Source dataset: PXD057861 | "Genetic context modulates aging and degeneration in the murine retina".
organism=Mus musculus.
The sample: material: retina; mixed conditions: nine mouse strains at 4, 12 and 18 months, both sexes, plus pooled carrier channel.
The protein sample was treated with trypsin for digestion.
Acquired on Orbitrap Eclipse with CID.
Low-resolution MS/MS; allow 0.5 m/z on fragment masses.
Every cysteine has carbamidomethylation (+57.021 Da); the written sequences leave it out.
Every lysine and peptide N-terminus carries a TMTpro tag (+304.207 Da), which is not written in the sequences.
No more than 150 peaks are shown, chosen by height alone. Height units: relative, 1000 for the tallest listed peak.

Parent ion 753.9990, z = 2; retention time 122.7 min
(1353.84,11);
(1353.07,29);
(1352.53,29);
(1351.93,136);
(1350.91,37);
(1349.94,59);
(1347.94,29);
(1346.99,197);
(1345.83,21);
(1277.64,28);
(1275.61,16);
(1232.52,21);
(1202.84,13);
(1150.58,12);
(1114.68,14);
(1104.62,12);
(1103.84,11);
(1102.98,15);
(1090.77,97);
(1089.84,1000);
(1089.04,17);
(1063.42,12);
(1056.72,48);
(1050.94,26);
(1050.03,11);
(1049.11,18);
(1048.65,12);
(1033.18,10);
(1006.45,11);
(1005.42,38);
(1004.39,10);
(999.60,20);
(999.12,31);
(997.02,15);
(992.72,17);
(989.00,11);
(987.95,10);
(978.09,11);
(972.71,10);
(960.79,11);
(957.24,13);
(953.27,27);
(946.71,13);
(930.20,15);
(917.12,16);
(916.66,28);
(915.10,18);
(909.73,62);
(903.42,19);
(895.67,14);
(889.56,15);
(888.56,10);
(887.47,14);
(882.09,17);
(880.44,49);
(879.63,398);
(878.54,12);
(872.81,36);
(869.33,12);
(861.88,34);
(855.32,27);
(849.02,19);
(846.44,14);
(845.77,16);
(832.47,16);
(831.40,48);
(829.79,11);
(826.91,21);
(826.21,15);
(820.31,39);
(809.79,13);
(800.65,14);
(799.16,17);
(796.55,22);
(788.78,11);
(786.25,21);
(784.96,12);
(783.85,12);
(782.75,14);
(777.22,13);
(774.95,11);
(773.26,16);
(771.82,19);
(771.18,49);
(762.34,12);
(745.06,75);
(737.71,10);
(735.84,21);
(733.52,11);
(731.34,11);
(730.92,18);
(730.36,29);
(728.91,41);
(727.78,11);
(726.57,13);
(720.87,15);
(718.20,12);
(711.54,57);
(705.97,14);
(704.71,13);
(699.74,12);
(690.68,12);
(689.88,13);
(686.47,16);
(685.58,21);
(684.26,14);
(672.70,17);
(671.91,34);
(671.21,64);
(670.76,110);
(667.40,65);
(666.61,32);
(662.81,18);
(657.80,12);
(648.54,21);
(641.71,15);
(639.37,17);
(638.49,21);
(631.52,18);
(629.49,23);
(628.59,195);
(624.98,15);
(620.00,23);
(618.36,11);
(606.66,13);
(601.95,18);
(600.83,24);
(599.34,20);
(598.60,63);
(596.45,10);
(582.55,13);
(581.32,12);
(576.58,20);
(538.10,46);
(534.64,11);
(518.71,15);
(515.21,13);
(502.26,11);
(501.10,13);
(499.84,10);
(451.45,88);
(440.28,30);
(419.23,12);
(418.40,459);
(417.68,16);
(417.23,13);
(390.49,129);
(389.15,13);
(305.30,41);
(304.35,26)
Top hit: LPLPALFK
Estimated confidence: 99%
Could also be: n/a
Molecular formula: C62[13C]14H125N11[15N]4O15; Bonds covered: 5 of 7; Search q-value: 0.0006; Protein: Alpha-2-antiplasmin (Serpinf2, Q61247); Residues: 44-51; Protein's organism: Mus musculus
Labelled peaks:
390.49 → a1
418.40 → b1
419.23 → b1 isotope
451.45 → y1
598.60 → y2
628.59 → b3
629.49 → b3 isotope
711.54 → y3
745.06 → prec-H2O^2
796.55 → b5
879.63 → y5
880.44 → y5 isotope
909.73 → b6
1056.72 → b7
1089.84 → y7
1090.77 → y7 isotope